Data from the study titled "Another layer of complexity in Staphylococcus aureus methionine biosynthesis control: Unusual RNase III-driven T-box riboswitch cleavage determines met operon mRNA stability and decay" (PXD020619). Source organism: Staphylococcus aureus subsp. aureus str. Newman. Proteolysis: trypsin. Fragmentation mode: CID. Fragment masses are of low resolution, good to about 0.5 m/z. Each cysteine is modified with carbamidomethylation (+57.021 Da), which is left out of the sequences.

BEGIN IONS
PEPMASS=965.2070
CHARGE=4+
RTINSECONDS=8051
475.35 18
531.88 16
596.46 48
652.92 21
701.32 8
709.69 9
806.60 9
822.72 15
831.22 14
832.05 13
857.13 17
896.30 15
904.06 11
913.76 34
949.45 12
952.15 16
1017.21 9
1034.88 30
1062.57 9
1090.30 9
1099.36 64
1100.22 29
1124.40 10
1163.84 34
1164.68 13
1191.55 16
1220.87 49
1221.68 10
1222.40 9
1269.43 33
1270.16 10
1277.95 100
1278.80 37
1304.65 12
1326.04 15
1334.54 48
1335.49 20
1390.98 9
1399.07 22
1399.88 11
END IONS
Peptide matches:
* TEHNHDSQLEINNEEELLTLFDEEGNEVLYRK - high
Modified residues: none; Intensity explained: 66%; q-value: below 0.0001; Source protein: UPF0473 protein NWMN_1516 (NWMN_1516, A6QHF6); Organism: Staphylococcus aureus; Residues the ladder does not order: T1-Q8, E16-L17, L20-K32
Annotation:
* 1277.95 = y21++
* 1099.36 = y18++
* 1220.87 = y20++
* 596.46 = b10++
* 1334.54 = y22++
* 913.76 = y15++
* 1163.84 = y19++
* 1034.88 = y17++
* 1399.07 = y23++
* 652.92 = b11++
* 475.35 = b8++
* 857.13 = y14++
* 531.88 = b9++
* 1191.55 = b10
* 1304.65 = b11
* 949.45 = b8
* 1124.40 = b19++
* 1017.21 = b17++
* 806.60 = y13++
* 709.69 = b12++
* 1062.57 = b9